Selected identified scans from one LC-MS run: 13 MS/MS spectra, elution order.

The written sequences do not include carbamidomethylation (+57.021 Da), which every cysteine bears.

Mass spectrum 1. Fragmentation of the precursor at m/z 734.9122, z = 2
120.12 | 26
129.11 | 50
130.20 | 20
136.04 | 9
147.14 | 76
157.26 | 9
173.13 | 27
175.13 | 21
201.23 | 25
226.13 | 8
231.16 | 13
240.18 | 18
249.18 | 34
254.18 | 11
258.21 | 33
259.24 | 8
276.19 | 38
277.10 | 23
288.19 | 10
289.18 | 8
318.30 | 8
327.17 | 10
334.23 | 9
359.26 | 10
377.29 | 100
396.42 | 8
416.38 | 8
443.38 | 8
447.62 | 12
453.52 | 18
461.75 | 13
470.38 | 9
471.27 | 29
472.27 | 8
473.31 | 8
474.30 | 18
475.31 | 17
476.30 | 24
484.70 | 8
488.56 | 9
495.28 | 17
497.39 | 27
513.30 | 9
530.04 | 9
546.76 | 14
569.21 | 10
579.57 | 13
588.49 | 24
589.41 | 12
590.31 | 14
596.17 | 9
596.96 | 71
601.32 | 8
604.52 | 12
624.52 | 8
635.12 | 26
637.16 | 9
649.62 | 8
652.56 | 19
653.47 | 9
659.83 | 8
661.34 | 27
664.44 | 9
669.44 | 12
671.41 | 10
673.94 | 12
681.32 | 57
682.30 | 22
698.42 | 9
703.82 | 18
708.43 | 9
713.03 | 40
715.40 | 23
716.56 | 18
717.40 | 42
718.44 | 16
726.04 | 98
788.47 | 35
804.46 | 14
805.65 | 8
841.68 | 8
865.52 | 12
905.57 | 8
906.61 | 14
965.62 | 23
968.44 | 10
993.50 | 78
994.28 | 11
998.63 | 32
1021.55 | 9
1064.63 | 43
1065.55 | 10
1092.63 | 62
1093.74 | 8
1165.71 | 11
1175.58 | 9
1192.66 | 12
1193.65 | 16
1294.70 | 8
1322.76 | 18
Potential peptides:
1. TVNRPLPSGAVTEK | 0.99
Assignments:
129.11 → y1-H2O
147.14 → y1
173.13 → a2
201.23 → b2
258.21 → y2-H2O
276.19 → y2
359.26 → y3-H2O
377.29 → y3
443.38 → a4
471.27 → b4
472.27 → b4 iso1
476.30 → y4
635.12 → y12^2+
664.44 → b6-NH3
681.32 → b6
682.30 → b6 iso1
726.04 → p-H2O^2+
788.47 → y8
865.52 → b8
905.57 → b9-NH3
965.62 → a10
993.50 → b10
998.63 → y10
1092.63 → b11
1093.74 → b11 iso1
1165.71 → a12
1193.65 → b12
1294.70 → a13
1322.76 → b13

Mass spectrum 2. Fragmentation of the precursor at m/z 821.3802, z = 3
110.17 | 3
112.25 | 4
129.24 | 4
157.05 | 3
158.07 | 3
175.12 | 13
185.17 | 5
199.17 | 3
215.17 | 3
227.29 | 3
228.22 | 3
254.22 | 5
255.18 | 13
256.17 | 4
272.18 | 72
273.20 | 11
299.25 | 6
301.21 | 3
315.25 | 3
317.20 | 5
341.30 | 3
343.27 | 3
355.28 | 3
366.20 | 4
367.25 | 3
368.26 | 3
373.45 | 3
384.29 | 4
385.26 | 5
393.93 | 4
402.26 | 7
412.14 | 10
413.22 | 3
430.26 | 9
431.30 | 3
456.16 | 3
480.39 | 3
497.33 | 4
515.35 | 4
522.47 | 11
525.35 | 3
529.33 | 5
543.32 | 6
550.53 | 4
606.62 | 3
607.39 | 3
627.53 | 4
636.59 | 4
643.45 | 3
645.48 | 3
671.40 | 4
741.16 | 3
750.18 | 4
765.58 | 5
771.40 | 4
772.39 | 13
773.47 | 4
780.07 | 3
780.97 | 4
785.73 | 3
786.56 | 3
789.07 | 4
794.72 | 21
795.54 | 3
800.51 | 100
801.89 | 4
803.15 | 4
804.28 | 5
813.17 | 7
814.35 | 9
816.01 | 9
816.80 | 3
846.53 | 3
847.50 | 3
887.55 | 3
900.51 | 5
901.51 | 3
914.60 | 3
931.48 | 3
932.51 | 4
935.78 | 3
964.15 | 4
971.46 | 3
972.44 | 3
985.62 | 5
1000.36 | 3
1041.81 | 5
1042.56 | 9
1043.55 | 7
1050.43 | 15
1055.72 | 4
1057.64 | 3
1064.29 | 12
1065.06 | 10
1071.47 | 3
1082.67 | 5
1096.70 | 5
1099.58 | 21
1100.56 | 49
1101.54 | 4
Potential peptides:
1. RENELEEAVM[+15.9949]SDRDTGAAAEPR | 0.99
Assignments:
175.12 → y1
254.22 → y2-H2O
255.18 → y2-NH3
272.18 → y2
522.47 → y10^2+
529.33 → b4
543.32 → y5
671.40 → y7
771.40 → b6
772.39 → y8
773.47 → y8 iso1
900.51 → b7
901.51 → b7 iso1
971.46 → b8
1042.56 → a9

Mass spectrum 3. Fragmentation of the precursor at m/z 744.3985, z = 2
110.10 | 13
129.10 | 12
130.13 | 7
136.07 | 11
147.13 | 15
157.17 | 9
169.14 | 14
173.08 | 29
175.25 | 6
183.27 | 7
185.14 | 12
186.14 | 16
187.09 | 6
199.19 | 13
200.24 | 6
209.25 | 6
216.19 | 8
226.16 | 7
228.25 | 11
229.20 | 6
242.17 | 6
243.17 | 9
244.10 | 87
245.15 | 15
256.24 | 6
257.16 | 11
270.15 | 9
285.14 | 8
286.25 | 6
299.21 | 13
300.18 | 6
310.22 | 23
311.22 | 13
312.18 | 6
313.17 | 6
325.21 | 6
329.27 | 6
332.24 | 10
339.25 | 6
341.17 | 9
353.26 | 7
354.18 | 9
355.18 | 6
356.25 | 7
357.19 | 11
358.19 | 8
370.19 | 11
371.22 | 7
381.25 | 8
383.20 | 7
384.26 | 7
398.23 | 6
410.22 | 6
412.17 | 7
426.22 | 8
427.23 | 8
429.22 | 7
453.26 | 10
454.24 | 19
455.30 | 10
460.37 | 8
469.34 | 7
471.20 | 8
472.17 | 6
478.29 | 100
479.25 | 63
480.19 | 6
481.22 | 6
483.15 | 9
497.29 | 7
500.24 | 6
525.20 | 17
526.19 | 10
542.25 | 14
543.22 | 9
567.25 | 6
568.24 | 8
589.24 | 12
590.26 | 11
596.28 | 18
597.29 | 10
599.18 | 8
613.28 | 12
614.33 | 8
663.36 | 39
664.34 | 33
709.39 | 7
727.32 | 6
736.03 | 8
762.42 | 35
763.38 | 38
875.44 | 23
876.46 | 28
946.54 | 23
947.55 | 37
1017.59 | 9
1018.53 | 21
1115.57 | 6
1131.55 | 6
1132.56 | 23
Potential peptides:
1. QINGADYLAPAVAGK | 0.95
Assignments:
129.10 → y1-H2O
136.07 → imm(Y)
147.13 → y1
186.14 → y2-H2O
242.17 → b2
257.16 → y3-H2O
339.25 → b3-NH3
357.19 → y4-NH3
542.25 → y6
596.28 → y7-NH3
599.18 → b6
613.28 → y7
709.39 → y8-NH3
762.42 → b7
875.44 → b8
946.54 → b9
1115.57 → y12-NH3
1132.56 → y12

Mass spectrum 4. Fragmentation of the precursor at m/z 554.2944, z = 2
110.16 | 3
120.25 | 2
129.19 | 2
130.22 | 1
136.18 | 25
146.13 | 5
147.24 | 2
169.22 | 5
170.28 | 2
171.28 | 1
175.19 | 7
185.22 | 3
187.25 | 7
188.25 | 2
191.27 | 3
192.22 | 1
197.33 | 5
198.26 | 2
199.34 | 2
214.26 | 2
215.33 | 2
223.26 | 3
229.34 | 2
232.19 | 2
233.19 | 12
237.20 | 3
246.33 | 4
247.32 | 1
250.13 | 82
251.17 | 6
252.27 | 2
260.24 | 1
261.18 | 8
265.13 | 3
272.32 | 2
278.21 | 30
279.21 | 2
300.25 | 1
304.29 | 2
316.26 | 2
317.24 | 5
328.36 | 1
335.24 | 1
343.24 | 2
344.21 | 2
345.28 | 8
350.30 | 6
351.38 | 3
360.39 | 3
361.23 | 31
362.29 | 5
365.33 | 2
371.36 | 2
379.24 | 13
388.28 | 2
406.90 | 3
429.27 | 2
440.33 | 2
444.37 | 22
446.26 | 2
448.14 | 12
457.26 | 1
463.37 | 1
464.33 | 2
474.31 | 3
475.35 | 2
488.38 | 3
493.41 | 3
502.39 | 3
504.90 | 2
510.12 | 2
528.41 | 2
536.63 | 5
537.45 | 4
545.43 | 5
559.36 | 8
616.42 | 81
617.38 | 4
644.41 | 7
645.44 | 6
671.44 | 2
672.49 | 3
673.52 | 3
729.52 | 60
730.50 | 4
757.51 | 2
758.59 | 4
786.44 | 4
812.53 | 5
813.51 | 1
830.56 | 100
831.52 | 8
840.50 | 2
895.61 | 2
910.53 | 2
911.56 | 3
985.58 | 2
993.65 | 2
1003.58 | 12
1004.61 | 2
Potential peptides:
1. NYTIGDVVAR | 0.99
Assignments:
136.18 → imm(Y)
175.19 → y1
246.33 → y2
250.13 → a2
261.18 → b2-NH3
278.21 → b2
345.28 → y3
361.23 → b3-H2O
379.24 → b3
444.37 → y4
464.33 → a4
474.31 → b4-H2O
559.36 → y5
616.42 → y6
617.38 → y6 iso1
729.52 → y7
730.50 → y7 iso1
812.53 → y8-H2O
830.56 → y8
831.52 → y8 iso1

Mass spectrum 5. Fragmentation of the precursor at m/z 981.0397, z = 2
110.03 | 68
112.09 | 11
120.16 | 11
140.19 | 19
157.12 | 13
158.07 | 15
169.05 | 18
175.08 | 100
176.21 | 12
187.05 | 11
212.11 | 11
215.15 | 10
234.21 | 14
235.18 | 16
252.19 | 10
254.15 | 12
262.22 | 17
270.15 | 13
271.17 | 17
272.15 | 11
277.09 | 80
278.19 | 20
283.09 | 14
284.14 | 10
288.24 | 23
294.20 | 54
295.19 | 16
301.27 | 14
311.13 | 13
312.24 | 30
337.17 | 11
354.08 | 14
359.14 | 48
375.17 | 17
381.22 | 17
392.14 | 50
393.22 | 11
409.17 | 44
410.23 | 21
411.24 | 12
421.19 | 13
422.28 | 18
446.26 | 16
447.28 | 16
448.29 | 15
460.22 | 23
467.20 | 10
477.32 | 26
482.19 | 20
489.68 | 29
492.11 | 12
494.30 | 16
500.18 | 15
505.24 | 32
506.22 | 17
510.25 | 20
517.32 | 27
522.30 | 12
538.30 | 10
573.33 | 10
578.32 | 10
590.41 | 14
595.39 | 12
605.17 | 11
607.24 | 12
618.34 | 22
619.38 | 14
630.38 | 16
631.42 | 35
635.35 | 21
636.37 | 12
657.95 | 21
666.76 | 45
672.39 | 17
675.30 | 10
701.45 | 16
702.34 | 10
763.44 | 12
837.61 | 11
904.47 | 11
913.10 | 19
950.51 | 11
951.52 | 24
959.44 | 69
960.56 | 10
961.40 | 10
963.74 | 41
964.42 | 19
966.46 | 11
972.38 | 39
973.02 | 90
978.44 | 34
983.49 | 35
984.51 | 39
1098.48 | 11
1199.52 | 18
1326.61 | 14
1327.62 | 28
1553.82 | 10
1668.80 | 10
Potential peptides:
1. HRDLLGATNPANALAGTLR | 0.99
Assignments:
157.12 → y1-H2O
158.07 → y1-NH3
175.08 → y1
270.15 → y2-H2O
271.17 → y2-NH3
277.09 → b2-NH3
288.24 → y2
294.20 → b2
381.22 → a3
392.14 → b3-NH3
393.22 → b3-NH3 iso1
409.17 → b3
446.26 → y4
494.30 → a4
505.24 → b4-NH3
517.32 → y5
522.30 → b4
618.34 → b5-NH3
630.38 → y6
635.35 → b5
675.30 → b6-NH3
701.45 → y7
763.44 → b7
837.61 → b17^2+
950.51 → a9
961.40 → b9-NH3
972.38 → p-H2O^2+
973.02 → p-NH3^2+
978.44 → b9
983.49 → y10
1326.61 → y14

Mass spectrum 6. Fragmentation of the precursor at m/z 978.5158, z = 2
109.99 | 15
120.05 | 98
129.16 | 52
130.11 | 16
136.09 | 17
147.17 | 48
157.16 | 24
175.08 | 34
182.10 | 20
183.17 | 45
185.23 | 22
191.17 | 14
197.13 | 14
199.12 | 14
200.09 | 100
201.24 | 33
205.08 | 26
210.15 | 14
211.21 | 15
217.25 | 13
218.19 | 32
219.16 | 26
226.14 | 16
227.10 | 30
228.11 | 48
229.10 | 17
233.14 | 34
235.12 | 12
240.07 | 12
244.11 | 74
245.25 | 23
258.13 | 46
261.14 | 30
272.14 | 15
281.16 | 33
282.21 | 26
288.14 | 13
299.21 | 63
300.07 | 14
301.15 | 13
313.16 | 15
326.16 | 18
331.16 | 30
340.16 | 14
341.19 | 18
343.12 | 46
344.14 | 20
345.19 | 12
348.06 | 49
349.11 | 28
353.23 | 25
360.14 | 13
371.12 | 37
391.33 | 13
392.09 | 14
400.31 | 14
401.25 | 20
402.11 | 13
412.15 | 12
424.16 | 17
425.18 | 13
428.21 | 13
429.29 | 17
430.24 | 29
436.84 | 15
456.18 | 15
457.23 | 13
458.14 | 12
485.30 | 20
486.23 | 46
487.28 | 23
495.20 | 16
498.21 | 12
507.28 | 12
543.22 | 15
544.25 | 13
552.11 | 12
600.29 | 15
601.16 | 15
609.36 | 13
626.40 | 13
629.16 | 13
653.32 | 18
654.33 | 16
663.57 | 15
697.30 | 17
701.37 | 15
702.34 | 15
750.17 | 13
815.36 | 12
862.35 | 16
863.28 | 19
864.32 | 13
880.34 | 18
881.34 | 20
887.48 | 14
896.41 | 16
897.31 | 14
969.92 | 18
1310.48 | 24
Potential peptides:
1. QVAFSNPYYANSALVIAK | 0.99
Assignments:
120.05 → imm(F)
129.16 → y1-H2O
136.09 → imm(Y)
147.17 → y1
200.09 → a2 or y2-H2O
210.15 → b2-H2O
211.21 → b2-NH3
218.19 → y2
228.11 → b2
281.16 → b3-H2O
299.21 → b3
331.16 → y3
428.21 → b4-H2O
429.29 → b4-NH3
430.24 → y4
701.37 → y7
815.36 → y8

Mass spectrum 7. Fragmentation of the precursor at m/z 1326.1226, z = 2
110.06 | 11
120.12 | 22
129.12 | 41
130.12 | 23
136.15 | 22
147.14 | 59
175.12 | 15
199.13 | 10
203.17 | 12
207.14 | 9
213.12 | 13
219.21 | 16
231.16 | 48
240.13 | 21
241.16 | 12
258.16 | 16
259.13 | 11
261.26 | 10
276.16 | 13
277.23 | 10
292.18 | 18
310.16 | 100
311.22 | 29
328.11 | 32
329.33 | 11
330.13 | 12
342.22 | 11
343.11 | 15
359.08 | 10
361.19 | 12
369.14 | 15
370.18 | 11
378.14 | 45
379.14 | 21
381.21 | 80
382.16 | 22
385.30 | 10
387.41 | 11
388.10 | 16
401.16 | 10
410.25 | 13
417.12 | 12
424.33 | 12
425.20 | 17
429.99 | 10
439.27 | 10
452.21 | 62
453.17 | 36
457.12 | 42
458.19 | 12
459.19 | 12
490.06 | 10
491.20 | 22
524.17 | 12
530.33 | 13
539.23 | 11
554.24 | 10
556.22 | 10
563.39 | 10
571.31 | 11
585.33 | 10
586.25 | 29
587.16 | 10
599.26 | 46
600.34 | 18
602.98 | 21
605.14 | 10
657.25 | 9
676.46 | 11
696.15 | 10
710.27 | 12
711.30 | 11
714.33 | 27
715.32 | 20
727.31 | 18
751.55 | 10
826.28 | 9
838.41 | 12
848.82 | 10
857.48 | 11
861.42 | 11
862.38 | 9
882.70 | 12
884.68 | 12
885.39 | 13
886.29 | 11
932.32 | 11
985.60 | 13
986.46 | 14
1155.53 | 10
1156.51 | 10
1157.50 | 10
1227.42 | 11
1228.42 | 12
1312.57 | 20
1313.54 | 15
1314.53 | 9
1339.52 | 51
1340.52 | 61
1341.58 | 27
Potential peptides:
1. TEFLFMDRDALPTEEEQFAAYK | 0.99
Assignments:
120.12 → imm(F)
129.12 → y1-H2O
136.15 → imm(Y)
147.14 → y1
203.17 → a2
213.12 → b2-H2O
231.16 → b2
292.18 → y2-H2O
310.16 → y2
378.14 → b3
381.21 → y3
382.16 → y3 iso1
452.21 → y4
491.20 → b4
599.26 → y5
600.34 → y5 iso1
727.31 → y6
838.41 → y7-H2O
1155.53 → b9
1312.57 → y11
1313.54 → y11 iso1
1339.52 → b11

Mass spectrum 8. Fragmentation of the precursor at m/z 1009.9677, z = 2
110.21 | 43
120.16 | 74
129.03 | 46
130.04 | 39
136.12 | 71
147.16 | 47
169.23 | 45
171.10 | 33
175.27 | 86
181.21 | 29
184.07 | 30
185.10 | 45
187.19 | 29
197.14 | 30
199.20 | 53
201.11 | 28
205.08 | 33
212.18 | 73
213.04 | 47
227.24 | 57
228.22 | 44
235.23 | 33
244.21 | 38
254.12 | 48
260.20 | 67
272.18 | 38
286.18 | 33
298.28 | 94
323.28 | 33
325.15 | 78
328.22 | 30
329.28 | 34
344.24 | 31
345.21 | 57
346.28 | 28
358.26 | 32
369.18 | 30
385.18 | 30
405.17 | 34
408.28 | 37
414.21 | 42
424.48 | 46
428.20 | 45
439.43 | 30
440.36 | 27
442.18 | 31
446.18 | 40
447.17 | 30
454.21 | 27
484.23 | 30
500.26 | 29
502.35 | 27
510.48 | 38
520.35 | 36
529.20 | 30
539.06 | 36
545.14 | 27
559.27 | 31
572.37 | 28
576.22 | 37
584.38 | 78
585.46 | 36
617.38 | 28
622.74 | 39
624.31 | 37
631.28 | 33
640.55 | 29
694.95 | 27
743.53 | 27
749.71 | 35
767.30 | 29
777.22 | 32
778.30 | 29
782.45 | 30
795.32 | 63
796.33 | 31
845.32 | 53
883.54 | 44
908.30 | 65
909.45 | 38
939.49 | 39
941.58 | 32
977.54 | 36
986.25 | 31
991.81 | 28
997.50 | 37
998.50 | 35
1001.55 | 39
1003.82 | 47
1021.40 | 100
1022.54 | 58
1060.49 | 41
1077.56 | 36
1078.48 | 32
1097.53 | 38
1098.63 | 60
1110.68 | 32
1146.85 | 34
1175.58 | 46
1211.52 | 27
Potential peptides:
1. DENSWLVDGGTPIDDVMR | 0.90
Assignments:
175.27 → y1
405.17 → y3
428.20 → b4-H2O
446.18 → b4
502.35 → y4-H2O or y9^2+
520.35 → y4
617.38 → y5-H2O
845.32 → y7
1060.49 → y10
1175.58 → y11

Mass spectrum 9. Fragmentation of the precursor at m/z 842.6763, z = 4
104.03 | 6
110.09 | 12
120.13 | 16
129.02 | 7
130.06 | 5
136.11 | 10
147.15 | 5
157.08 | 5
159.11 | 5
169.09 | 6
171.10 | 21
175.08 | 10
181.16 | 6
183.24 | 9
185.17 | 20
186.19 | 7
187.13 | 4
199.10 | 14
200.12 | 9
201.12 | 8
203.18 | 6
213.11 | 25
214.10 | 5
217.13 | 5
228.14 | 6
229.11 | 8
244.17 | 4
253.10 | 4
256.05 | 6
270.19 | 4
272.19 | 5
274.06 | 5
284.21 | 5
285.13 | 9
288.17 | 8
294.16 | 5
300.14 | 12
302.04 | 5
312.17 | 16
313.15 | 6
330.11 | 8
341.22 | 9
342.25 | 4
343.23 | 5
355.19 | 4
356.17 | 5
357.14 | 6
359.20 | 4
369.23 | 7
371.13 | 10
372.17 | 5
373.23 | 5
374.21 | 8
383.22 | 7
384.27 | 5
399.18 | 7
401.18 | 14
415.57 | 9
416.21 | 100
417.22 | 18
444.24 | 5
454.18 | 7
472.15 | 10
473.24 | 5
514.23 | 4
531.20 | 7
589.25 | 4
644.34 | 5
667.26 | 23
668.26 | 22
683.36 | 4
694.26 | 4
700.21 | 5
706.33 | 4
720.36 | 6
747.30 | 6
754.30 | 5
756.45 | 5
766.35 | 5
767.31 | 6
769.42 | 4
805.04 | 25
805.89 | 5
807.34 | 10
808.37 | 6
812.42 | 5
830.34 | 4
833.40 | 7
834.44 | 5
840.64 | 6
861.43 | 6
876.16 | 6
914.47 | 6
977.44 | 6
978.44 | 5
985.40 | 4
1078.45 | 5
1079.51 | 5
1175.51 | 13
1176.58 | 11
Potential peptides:
1. TPMAAPLCEEFIRPTLHDIPTGIYLDPGSR | 0.99
Assignments:
104.03 → imm(M)
110.09 → imm(H)
120.13 → imm(F)
136.11 → imm(Y)
157.08 → y1-H2O
171.10 → a2
175.08 → y1
199.10 → b2
285.13 → b6^2+
312.17 → b3-H2O
330.11 → b3
399.18 → y4-NH3
401.18 → b4
416.21 → y4
417.22 → y4 iso1
454.18 → b5-H2O
472.15 → b5
514.23 → y5-NH3
531.20 → y5
644.34 → y6
807.34 → y7
808.37 → y7 iso1
914.47 → b16^2+
977.44 → y9
1078.45 → y10
1175.51 → y11
1176.58 → y11 iso1

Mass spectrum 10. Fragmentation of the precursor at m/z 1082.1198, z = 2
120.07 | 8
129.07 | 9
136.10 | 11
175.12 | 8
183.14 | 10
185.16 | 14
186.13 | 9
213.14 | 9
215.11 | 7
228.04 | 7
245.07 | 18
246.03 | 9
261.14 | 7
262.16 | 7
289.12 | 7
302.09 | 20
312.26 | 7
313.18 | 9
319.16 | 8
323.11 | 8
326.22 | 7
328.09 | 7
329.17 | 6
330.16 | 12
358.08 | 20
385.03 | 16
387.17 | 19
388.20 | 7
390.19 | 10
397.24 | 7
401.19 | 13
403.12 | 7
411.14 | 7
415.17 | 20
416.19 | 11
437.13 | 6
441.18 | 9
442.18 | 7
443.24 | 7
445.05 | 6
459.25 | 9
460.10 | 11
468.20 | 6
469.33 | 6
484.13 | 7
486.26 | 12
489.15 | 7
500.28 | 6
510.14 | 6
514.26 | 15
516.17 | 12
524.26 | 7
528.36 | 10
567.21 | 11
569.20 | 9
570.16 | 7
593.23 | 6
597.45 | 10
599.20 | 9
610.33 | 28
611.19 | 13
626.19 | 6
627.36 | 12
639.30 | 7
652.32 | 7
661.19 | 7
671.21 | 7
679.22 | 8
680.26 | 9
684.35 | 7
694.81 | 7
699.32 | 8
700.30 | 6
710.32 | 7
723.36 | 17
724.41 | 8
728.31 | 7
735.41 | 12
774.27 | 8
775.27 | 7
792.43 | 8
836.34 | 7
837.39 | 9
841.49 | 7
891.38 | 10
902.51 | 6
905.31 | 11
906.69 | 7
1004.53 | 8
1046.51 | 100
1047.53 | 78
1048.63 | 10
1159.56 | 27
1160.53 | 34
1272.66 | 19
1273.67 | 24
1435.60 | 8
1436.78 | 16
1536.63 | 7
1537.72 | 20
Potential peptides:
1. LVGPM[+15.9949]ITYLLPLLIGYTGGR | 0.99
Assignments:
136.10 → imm(Y)
175.12 → y1
185.16 → a2
213.14 → b2
215.11 → y2-NH3
289.12 → y3
390.19 → y4
486.26 → a5
514.26 → b5
593.23 → y6-NH3
610.33 → y6
611.19 → y6 iso1
627.36 → b6
710.32 → b7-H2O
723.36 → y7
724.41 → y7 iso1
728.31 → b7
836.34 → y8
891.38 → b8
1004.53 → b9
1046.51 → y10
1047.53 → y10 iso1
1159.56 → y11
1272.66 → y12

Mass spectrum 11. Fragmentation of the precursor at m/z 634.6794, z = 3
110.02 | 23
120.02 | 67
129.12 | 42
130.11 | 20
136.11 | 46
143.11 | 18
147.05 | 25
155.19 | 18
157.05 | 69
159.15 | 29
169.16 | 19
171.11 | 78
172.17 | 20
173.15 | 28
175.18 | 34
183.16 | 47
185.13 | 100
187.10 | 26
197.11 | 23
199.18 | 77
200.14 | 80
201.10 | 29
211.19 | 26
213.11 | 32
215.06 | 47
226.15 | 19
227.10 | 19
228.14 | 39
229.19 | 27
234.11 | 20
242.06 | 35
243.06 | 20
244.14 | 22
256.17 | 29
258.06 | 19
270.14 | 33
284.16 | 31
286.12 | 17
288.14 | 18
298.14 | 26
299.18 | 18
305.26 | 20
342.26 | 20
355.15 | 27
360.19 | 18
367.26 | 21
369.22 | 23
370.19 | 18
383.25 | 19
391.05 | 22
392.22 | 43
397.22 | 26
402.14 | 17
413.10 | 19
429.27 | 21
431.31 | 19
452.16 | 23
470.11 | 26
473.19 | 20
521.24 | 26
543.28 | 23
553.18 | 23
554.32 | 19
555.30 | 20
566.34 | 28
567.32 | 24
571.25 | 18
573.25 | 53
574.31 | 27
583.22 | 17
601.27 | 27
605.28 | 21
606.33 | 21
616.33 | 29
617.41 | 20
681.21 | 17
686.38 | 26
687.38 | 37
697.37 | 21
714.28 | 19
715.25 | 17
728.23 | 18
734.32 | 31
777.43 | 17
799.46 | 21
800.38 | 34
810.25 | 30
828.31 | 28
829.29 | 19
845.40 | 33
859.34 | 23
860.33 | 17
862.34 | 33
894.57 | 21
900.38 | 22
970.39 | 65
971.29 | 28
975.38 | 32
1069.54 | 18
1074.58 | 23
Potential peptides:
1. NIGDTLTIVLQENVSASK | 0.99
Assignments:
129.12 → y1-H2O
147.05 → y1
200.14 → a2
228.14 → b2
234.11 → y2
288.14 → y3-NH3
305.26 → y3
392.22 → y4
473.19 → y5-H2O or a5
605.28 → y6
697.37 → b13-H2O^2+ or b7-H2O
734.32 → y7
799.46 → b15^2+
828.31 → b8
829.29 → b8 iso1
862.34 → y8
894.57 → y17^2+
975.38 → y9
1074.58 → y10

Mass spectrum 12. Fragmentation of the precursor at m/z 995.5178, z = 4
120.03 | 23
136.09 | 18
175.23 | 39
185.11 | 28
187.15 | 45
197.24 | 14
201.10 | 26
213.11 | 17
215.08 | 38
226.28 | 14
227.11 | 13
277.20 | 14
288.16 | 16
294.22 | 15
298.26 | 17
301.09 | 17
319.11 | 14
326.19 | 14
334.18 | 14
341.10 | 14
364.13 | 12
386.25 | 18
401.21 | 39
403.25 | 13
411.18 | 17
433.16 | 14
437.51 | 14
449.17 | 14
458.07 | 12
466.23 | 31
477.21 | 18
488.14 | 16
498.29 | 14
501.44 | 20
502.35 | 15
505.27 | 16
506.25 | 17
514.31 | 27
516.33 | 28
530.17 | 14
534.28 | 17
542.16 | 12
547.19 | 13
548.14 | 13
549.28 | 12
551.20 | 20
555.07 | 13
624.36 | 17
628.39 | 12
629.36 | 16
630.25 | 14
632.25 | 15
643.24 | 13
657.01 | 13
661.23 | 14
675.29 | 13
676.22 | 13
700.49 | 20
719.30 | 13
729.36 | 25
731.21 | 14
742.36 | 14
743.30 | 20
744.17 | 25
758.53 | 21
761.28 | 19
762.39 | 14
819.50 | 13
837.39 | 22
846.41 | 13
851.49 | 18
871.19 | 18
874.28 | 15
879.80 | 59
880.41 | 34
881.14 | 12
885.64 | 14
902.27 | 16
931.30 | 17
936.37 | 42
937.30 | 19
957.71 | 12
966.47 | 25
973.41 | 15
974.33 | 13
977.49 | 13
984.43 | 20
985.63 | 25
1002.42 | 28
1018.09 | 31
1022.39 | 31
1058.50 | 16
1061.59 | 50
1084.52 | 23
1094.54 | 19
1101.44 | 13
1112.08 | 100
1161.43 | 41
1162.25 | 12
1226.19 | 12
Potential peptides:
1. LM[+15.9949]TQAAEIGAVIMPPVPAFYHLPQTLDDVINQTVNR | 0.90
Assignments:
120.03 → imm(F)
136.09 → imm(Y)
175.23 → y1
334.18 → a3
466.23 → b9^2+
632.25 → b6
731.21 → y6
761.28 → b7
977.49 → b19^2+
1002.42 → b10
1058.50 → y9
1084.52 → b11-NH3
1101.44 → b11

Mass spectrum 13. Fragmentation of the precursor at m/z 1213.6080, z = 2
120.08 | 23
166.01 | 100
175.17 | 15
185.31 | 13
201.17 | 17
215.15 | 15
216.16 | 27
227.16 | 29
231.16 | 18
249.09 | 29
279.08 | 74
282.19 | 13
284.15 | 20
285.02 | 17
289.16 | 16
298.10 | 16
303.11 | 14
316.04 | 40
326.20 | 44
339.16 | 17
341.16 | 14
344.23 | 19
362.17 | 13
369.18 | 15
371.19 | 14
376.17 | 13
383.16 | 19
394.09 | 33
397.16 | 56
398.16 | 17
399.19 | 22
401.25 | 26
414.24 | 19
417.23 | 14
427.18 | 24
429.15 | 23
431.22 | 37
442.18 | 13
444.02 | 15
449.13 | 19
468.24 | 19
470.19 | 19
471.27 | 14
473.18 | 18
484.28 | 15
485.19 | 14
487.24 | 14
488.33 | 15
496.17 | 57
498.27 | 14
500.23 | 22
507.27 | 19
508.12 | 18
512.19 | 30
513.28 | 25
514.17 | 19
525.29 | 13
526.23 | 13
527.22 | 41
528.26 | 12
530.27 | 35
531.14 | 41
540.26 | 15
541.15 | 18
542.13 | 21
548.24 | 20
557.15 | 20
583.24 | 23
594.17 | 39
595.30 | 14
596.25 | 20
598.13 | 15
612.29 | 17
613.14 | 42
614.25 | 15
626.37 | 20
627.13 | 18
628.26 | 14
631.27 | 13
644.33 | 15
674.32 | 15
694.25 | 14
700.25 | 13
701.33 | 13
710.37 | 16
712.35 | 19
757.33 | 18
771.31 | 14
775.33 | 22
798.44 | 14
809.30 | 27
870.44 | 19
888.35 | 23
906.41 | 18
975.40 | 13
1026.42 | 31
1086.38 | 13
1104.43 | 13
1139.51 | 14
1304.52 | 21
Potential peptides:
1. FTLSVTSGISEPEVAVSQSLDLM[+15.9949] | 0.99
Assignments:
166.01 → y1
249.09 → b2
279.08 → y2
344.23 → b3-H2O
362.17 → b3
394.09 → y3
431.22 → b4-H2O
449.13 → b4
507.27 → y4
530.27 → b5-H2O
548.24 → b5
594.17 → y5
595.30 → y5 iso1
631.27 → b6-H2O
775.33 → b8-H2O
809.30 → y7
888.35 → b9-H2O
906.41 → b9
975.40 → b10-H2O
1304.52 → y12

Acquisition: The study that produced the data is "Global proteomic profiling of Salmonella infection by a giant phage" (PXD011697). Origin (species): Salmonella phage SPN3US. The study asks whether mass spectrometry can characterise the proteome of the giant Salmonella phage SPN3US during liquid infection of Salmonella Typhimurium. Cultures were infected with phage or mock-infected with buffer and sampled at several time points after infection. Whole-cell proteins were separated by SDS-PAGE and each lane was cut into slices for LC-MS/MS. Sample details: material: cells; medium: M9CA medium with glucose. Cleavage enzyme: trypsin. Instrument = Orbitrap Fusion Lumos. Fragment m/z values are accurate only to about 0.5.